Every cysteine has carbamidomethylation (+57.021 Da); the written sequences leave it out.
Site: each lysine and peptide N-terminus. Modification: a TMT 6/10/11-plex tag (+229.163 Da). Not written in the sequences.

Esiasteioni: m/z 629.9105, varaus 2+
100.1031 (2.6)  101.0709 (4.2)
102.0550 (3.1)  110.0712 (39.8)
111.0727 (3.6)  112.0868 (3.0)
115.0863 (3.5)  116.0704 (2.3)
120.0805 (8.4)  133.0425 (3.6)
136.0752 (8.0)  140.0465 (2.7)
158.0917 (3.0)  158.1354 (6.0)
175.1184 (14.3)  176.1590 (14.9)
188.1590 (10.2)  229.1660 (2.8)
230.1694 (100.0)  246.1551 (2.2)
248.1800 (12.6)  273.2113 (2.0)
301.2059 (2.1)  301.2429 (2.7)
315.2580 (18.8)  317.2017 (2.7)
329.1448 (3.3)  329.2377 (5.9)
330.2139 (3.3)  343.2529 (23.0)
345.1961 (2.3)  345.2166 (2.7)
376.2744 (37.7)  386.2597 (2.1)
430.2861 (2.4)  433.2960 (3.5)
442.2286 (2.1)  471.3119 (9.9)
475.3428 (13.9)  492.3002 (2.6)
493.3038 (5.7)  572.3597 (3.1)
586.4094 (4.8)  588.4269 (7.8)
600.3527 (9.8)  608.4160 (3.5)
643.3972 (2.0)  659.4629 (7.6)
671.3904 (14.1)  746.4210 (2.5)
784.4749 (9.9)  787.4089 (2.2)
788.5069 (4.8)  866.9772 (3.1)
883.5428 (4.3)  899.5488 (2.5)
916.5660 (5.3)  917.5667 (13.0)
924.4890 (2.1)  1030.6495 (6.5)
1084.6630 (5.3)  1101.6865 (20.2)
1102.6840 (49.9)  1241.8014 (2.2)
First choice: IQEAIVK 99%
Mods: only the fixed ones
Calculated mass: 1257.8062 Da
Cleavages seen: 6 of 6
Source protein: Cullin-5 (NEMVEDRAFT_v1g244232, A7SC24)
Location: 720-726
Species: Nematostella vectensis
Measured neutral mass: 1257.806 Da
Residues the ladder does not order: none
Matched peaks: 376.2744 y1 +K | 475.3428 y2 +V | 588.4269 y3 +I | 659.4629 y4 +A | 788.5069 y5 +E | 916.5660 y6 +Q | 343.2529 b1 +I | 471.3119 b2 +Q | 600.3527 b3 +E | 671.3904 b4 +A | 784.4749 b5 +I | 883.5428 b6 +V | 315.2580 a1 | 572.3597 a3 | 643.3972 a4 | 329.1448 QEA internal | 442.2286 QEAI internal | 101.0709 Imm-Q | 102.0550 Imm-E | 230.1694 cleaved tag

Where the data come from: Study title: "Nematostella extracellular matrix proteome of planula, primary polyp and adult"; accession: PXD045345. organism=Nematostella vectensis. The sample: material: decellularized mesoglea (extracellular matrix). Proteolysis: trypsin. Source instrument: Q Exactive.